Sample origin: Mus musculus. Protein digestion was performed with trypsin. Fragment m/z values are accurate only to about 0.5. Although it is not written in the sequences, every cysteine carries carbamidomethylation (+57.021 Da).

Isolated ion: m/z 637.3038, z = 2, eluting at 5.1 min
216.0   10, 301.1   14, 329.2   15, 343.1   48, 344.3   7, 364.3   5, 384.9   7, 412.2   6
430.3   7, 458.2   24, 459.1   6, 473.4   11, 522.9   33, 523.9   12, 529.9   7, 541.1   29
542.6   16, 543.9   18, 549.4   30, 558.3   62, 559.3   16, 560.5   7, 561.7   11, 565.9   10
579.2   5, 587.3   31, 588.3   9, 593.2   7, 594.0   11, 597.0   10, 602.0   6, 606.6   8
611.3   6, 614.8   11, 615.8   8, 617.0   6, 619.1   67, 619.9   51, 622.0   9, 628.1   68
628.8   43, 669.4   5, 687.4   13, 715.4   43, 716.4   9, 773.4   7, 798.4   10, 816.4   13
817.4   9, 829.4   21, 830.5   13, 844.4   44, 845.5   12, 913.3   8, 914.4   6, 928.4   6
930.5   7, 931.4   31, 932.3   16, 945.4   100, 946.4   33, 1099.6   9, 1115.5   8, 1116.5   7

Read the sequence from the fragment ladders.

Precursor record: m/z 637.3038 | charge 2+ | neutral mass 1272.593 Da.

From a start of water plus a proton (19.018), the y ions read from the C-terminal end:
y? 343.1: +324.1 = a gap (residues unknown)
y? 458.2: +115.1 = D
y? 587.3: +129.1 = E
y? 715.4: +128.1 = K/Q
y? 844.4: +129.0 = E
y? 945.4: +101.0 = T
y? 1115.5: +170.1 = maybe A + V, or G + L/I; order not shown
From the final y ion to the full peptide (MH+): 158.1 = maybe A + S, or G + T; order not shown

The b series is read from the N-terminus and starts from a proton (1.007):
b? 216.0: +215.0 = maybe K/Q + S, or N + T; order not shown
b? 329.2: +113.2 = L/I
b? 430.3: +101.1 = T
b? 559.3: +129.0 = E
b? 687.4: +128.1 = K/Q
b? 816.4: +129.0 = E
b? 931.4: +115.0 = D
b? 1099.6: +168.2 = maybe A + P; order not shown
Gap from the last b ion to MH+ - H2O: 156.0 = R

Across the two ladders, b 216.0 to the complement of y 1115.5: 56.9 = G

Putting the steps together: [158.1 Da]GLTE(K/Q)ED[168.2 Da]R. This is not a full sequence. Mass does not tell L from I, so L stands for either.

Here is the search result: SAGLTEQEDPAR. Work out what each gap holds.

158.1 = SA (calculated 158.069)
168.2 = PA (calculated 168.090)
The whole peptide comes to 1272.595 Da, against 1272.593 measured.

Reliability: 99%
Interpreted peaks: {"b3": 216.0, "b4": 329.2, "y3": 343.1, "b5-H2O": 412.2, "b5": 430.3, "y4": 458.2, "y4 13C": 459.1, "y8++": 473.4, "y9++": 529.9, "y10-H2O++": 549.4, "y10++": 558.3, "b6": 559.3, "y5": 587.3, "y5 13C": 588.3, "y11++": 594.0, "precursor-H2O++": 628.1, "b7-H2O": 669.4, "b7": 687.4, "y6": 715.4, "y6 13C": 716.4, "b8-H2O": 798.4, "b8": 816.4, "b8 13C": 817.4, "y7": 844.4, "y7 13C": 845.5, "y8-NH3": 928.4, "b9": 931.4, "b9 13C": 932.3, "y8": 945.4, "y8 13C": 946.4, "b11": 1099.6, "y10": 1115.5, "y10 13C": 1116.5}